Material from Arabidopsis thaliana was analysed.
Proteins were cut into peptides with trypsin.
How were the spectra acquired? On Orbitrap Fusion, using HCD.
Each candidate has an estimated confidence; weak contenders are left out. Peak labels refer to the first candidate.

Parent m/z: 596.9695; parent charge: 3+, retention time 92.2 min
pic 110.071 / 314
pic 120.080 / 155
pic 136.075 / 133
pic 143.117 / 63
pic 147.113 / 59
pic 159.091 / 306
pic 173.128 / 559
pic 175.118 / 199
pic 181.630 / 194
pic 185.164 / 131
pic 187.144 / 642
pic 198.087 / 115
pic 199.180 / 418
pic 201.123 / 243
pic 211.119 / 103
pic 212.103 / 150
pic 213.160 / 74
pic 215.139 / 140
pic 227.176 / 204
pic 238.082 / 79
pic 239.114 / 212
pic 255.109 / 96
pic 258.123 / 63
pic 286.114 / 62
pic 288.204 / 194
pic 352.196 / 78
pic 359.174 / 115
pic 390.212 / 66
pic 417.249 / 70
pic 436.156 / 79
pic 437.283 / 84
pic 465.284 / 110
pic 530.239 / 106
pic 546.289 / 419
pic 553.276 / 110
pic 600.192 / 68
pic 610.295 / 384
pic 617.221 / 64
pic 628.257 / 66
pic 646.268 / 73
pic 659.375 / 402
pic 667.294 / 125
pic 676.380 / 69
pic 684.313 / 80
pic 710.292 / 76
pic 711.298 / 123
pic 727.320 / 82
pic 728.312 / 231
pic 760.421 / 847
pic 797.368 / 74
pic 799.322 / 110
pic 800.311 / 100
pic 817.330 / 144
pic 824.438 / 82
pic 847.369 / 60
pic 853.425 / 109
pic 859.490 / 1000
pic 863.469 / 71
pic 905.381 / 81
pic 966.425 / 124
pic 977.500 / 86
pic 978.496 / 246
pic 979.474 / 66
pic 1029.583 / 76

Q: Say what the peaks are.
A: 173.128 a2; 175.118 y1; 201.123 b2; 286.114 internal-NNG; 288.204 y2; 417.249 y3; 546.289 y4; 628.257 b6-H2O; 646.268 b6; 659.375 y5; 760.421 y6; 799.322 b8-H2O; 800.311 b8-NH3; 817.330 b8; 859.490 y7; 1029.583 y9

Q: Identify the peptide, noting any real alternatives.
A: SLDTDNNGIVTLEELR (99%)

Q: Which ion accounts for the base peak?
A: The identity of the m/z 859.490 peak is y7: the last 7 residues (VTLEELR), charge 1+.